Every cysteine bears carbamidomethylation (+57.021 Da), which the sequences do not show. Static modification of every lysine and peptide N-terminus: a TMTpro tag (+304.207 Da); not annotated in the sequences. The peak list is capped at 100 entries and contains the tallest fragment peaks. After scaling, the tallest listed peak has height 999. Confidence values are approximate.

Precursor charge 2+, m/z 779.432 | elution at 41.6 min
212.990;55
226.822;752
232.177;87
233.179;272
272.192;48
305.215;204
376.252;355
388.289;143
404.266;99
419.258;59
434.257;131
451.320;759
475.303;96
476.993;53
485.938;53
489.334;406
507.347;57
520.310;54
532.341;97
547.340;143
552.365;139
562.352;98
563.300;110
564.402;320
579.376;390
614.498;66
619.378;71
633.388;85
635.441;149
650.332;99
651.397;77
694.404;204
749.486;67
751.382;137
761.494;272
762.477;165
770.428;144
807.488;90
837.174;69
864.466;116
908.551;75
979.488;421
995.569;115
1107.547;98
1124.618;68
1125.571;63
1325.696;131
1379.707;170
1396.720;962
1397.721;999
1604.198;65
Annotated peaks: 305.215 = intact tag; 434.257 = b1; 451.320 = y1; 562.352 = y2-NH3; 563.300 = b2; 579.376 = y2; 650.332 = b3; 694.404 = y3; 751.382 = b4; 770.428 = parent-H2O++; 807.488 = y4; 864.466 = b5; 908.551 = y5; 979.488 = b6; 995.569 = y6; 1107.547 = b7; 1124.618 = y7
Candidate: EESTIDQK
Conf.: 0.99
Other contenders: none
Chemical formula: C54[13C]14H114N12[15N]4O24 | Calculated monoisotopic mass: 1556.8543 Da | Cleavages seen: 7 of 7 | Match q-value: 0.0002 | Protein match: Lipoprotein (Bd0415, Q6MQP5) | Location: 77-84 | Measured neutral mass: 1556.849 Da | Residues the ladder does not order: none

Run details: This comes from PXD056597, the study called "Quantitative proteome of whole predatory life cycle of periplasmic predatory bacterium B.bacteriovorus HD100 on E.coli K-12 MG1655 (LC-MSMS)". Sample organism: Bdellovibrio bacteriovorus HD100. Sample details: strain: HD100 and K-12 MG1655; material: cell pellet; genotype: wild type; medium: Ca/HEPES buffer. For digestion, trypsin was used. Measurements were performed with Orbitrap Fusion Lumos as the instrument.